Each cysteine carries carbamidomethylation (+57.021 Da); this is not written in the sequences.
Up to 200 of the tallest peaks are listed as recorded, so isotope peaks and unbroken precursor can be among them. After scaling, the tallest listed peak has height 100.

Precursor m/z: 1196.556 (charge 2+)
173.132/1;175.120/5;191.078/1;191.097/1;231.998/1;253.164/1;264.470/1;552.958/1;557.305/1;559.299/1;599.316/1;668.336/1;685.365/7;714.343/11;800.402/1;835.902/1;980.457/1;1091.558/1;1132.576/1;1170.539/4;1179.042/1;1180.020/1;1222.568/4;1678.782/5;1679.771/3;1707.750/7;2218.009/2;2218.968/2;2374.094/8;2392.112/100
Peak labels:
- 175.120: y1 +R
- 557.305: y5
- 685.365: y6 +Q
- 1170.539: y11
- 1678.782: y15
- 599.316: b5
- 714.343: b6 +D
- 980.457: b8 +HE
- 1222.568: b10 +LE
- 1707.750: b15
- 2218.009: b20
- 668.336: y6-NH3
- 253.164: b2-NH3
- 2392.112: parent
- 1679.771: y15+i
Candidate sequences:
  LRAEEDHELEPSGEDQPAVDR (toss-up, 60%)
Measured neutral mass: 2391.097 Da

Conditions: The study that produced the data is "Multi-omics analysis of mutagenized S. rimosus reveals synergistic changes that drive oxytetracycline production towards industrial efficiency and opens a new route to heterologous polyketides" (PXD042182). The specimen is from Streptomyces rimosus subsp. rimosus. Experimental condition: material: cells. The proteins underwent trypsin digestion. Note that the instrument was Q Exactive HF. Charge deconvolution was applied to those fragments whose charge was readable.